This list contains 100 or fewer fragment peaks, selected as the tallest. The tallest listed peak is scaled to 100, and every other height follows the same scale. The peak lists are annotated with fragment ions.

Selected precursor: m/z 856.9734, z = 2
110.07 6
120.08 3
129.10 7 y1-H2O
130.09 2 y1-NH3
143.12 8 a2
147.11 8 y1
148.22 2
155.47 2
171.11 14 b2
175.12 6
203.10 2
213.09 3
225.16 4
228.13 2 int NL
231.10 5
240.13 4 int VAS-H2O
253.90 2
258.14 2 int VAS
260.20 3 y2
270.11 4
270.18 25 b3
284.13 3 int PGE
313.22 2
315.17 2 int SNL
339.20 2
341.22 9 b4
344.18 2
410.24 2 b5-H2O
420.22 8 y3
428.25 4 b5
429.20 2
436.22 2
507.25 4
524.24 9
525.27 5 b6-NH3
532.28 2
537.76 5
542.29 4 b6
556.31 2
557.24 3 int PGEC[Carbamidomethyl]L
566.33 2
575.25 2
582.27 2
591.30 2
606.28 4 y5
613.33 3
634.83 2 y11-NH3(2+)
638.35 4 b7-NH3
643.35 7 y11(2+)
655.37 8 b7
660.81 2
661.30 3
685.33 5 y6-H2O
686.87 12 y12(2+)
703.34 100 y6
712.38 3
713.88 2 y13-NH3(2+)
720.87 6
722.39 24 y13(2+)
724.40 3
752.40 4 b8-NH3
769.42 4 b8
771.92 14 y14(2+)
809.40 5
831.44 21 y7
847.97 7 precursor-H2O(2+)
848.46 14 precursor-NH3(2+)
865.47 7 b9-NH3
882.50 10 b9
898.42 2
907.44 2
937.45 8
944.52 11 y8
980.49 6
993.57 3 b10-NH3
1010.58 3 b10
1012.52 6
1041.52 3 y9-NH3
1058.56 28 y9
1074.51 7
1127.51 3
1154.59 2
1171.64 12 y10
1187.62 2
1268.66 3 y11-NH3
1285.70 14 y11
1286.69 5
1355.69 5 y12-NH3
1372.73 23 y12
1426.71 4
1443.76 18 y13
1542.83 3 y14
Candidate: GLVASNLNLKPGEC[Carbamidomethyl]LK, probability 99%
Chemical formula: C74H129N21O23S
Precursor error: +1.8 ppm
Intensity explained: 76%
Taxon: Mus musculus
Termini: one end was not made by the enzyme
Residues the ladder does not order: G1-L2, G12-E13

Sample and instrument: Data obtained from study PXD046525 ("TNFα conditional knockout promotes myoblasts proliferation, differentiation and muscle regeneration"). Sample species: Mus musculus. Experimental condition: material: primary myoblasts; genotype: floxed control (Tnf flox); time: 2 days differentiation; extract: cytoplasmic protein fraction. Peptides were generated by digestion with trypsin. Fragment spectra were generated by HCD and measured on Orbitrap Exploris 480.